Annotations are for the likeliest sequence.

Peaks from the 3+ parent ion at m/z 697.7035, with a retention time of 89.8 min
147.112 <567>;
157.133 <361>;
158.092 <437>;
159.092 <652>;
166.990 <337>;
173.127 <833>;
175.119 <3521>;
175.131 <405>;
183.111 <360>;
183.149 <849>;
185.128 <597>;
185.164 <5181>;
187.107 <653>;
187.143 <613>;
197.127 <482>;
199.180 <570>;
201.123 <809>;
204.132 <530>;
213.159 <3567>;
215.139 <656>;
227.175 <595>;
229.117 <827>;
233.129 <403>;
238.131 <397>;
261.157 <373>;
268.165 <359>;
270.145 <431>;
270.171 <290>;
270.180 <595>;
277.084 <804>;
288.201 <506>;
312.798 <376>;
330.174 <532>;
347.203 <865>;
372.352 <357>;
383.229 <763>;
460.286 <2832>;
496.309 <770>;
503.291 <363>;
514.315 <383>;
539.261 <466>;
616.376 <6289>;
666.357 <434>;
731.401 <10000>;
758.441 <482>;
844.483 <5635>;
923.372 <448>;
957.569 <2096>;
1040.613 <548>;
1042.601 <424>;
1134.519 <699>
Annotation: [(175.119, "y1"), (347.203, "y3"), (460.286, "y4"), (616.376, "y6"), (731.401, "y7"), (844.483, "y8"), (957.569, "y9"), (213.159, "b2"), (1134.519, "b11"), (158.092, "y1-17"), (330.174, "y3-17"), (383.229, "b4-18"), (496.309, "b5-18"), (185.164, "a2"), (157.133, "LA-28 internal"), (173.127, "VT-28 internal"), (183.111, "VT-18 internal"), (185.128, "LA internal"), (199.180, "II-28 internal"), (201.123, "VT internal"), (227.175, "II internal"), (229.117, "ID internal"), (270.180, "GVL internal"), (277.084, "EM[+15.9949] internal")]
Proposed peptide: IVTSLGDTAEM[+15.9949]IIDGVLATR, probability 0.90
Molecular formula: C89H155N23O32S
Calculated mass: 2090.0929 Da
Share of listed intensity explained: 79%
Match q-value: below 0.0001
From protein: Uncharacterized protein (PTTT1_LOCUS31203, A0A8J9SA88)
Species: Phaeodactylum tricornutum
Measured neutral mass: 2090.089 Da
Order not fixed by the main ion series: I1-V2, T3-M11, G15-V16, A18-T19

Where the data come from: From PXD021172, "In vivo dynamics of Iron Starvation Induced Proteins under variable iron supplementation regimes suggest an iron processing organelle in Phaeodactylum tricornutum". The sample under study is from Phaeodactylum tricornutum. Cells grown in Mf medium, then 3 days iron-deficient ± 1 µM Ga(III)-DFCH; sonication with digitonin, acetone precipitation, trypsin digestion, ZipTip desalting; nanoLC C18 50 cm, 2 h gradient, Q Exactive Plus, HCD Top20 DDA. Experimental condition: material: cells. Proteins were subjected to digestion with trypsin. Recorded on Q Exactive Plus.